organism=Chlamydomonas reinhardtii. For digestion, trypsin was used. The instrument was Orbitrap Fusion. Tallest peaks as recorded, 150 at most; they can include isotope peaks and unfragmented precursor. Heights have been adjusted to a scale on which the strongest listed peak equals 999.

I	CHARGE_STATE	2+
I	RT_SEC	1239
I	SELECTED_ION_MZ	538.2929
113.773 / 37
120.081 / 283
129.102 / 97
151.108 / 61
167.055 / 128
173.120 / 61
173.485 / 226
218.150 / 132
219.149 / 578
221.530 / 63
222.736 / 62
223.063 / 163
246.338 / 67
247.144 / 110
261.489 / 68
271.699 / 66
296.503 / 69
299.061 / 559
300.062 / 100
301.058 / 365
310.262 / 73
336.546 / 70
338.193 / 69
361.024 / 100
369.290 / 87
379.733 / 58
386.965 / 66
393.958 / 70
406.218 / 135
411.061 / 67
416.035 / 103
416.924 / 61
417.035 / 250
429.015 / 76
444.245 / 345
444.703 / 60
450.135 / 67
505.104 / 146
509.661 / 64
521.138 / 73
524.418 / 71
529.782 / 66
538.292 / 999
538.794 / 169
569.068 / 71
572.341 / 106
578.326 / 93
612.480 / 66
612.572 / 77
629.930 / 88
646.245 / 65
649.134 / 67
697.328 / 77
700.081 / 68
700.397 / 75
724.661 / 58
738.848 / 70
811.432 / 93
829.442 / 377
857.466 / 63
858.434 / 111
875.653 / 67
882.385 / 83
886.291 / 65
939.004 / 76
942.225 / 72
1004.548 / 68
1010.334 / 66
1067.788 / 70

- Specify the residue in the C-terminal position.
  Lysine, i.e. K.

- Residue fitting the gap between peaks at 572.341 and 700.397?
  Gap 128.056: glutamine (Q), residue mass 128.059.

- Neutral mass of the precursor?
  The m/z less the proton mass (1.00728), all multiplied by 2, is 1074.571 Da.

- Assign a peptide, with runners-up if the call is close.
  {"FVEQKPEAK": 0.99}

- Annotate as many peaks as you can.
  * 120.08 = imm(F)
* 129.10 = y1-18
* 218.15 = y2
* 219.15 = a2
* 247.14 = b2
* 406.22 = y7-18^2+
* 444.25 = y4
* 529.78 = precursor-17^2+
* 538.29 = precursor^2+
* 538.79 = precursor^2+ isotope
* 572.34 = y5
* 700.40 = y6
* 811.43 = y7-18
* 829.44 = y7
* 858.43 = b7

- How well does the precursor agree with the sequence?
  A theoretical m/z of 538.2928 puts the error at +0.3 ppm.

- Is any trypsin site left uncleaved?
  Missed cleavages: none.

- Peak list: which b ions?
  b2 and b7.